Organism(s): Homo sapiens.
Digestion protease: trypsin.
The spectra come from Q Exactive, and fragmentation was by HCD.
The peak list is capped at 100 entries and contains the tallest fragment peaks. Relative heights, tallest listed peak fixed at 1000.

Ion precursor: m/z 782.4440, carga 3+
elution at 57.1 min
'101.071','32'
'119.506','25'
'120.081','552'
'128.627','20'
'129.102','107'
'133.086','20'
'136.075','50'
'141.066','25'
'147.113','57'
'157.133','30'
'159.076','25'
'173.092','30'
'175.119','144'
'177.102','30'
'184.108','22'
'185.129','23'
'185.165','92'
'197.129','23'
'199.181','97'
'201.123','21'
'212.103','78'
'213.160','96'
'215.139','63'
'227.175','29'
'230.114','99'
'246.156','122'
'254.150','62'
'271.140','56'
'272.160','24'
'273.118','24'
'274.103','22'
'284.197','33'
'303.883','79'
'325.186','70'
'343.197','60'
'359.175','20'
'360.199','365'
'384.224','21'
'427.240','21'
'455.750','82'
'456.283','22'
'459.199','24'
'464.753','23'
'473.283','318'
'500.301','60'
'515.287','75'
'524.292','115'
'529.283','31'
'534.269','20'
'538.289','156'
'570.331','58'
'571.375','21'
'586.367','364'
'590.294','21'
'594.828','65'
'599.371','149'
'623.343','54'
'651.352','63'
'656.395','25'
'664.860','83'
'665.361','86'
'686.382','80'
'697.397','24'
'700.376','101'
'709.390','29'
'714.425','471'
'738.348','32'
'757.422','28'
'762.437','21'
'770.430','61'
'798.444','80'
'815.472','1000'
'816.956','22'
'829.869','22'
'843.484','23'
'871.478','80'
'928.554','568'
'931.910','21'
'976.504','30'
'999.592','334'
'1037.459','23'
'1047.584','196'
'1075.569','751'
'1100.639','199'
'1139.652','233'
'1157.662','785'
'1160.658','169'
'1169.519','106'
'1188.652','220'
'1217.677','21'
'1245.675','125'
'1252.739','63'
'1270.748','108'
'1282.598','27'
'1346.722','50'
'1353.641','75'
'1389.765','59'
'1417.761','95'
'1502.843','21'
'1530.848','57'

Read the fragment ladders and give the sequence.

Precursor m/z 782.4440 at 3+ works out to 2344.310 Da neutral mass.

y series | from C-terminus | start H2O + H+ (19.018):
y1 175.119: +156.101 = R
y2 246.156: +71.037 = A
y3 360.199: +114.043 = N
y4 473.283: +113.084 = L/I
y5 586.367: +113.084 = L/I
y6 714.425: +128.058 = Q
y7 815.472: +101.047 = T
y8 928.554: +113.082 = L/I
y9 999.592: +71.038 = A
y10 1100.639: +101.047 = T
y11 1157.662: +57.023 = G
y12 1270.748: +113.086 = L/I
The last y ion falls 1074.57 short of MH+, which corresponds to a gap that this step does not resolve

Series: b; read from: N-terminus; start: a proton (1.007):
b? 500.301: +499.294 = a gap that this step does not resolve
b? 599.371: +99.070 = V
b? 656.395: +57.024 = G
b? 770.430: +114.035 = perhaps N, or G + G
b? 871.478: +101.048 = T
b? 1075.569: +204.091 = a gap consistent with F + G
b? 1188.652: +113.083 = L/I
b? 1245.675: +57.023 = G
b? 1346.722: +101.047 = T
b? 1417.761: +71.039 = A
b? 1530.848: +113.087 = L/I

Partial sequence: [499.294 Da]VG[114.035 Da]T[204.091 Da]LGTALTQLLNAR. Mass does not tell L from I, so L stands for either.

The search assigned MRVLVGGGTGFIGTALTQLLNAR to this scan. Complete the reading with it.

Gap 499.294 -> MRVL (499.294)
Gap 114.035 -> GG (114.043)
Gap 204.091 -> GF (204.090)
Calculated mass 2344.305 Da; observed 2344.310 Da.

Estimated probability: 99%
Identified fragments:
Imm-Q	101.071
Imm-F	120.081
internal GT-H2O	141.066
internal AL-CO	157.133
internal GT	159.076
internal TA	173.092
y1	175.119
internal AL	185.129
internal VL-CO	185.165
internal LT-H2O	197.129
internal LL-CO	199.181
internal TQ-H2O	212.103
internal VL	213.160
internal LT	215.139
internal LL	227.175
internal TQ	230.114
y2	246.156
internal IGT-H2O	254.150
internal VGGG	271.140
internal IGT	272.160
internal GGGT	273.118
internal LTQ-H2O	325.186
internal LTQ	343.197
y3	360.199
b9-H2O++	427.240
b10-H2O++	455.750
internal LTQL	456.283
b10++	464.753
y4	473.283
b4	500.301
b11-H2O++	529.283
b11++	538.289
y11-H2O++	570.331
a5	571.375
y5	586.367
b12++	594.828
b5	599.371
b13++	623.343
b6	656.395
b14-H2O++	664.860
b14-H2O++ 13C	665.361
y6-NH3	697.397
b15-H2O++	700.376
b15++	709.390
y6	714.425
b8	770.430
y7-NH3	798.444
y7	815.472
y16++	816.956
a9	843.484
b9	871.478
y8	928.554
y9	999.592
b11	1075.569
y10	1100.639
y11-H2O	1139.652
y11	1157.662
a12	1160.658
b12	1188.652
a13	1217.677
b13	1245.675
y12-H2O	1252.739
y12	1270.748
b14	1346.722
a15	1389.765
b15	1417.761
a16	1502.843
b16	1530.848